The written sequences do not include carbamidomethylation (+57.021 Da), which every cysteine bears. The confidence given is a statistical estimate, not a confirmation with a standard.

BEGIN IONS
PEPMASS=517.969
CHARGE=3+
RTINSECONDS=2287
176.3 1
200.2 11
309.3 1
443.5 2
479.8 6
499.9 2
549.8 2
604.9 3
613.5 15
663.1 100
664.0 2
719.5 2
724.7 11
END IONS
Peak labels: y9^2 = 549.8 | y10^2 = 613.5 | y11^2 = 663.1 | y12^2 = 719.5 | a2 = 200.2
Putative peptide: NIVQVIQ(+0.98)QLDKPR - 50%; alternatively NIVQVIQQ(+0.98)LDKPR - 45%
The fragments leave the site open.
Source protein: General secretion pathway protein D (gspD, Q1D9E0)

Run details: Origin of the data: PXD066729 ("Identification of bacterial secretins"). Sample details: organism: Myxococcus xanthus; strain: DK1622; material: cell envelope. The protease used was trypsin. For these measurements the instrument was LTQ Orbitrap Elite and fragmentation was done by CID. Fragment masses are of low resolution, good to about 0.5 m/z.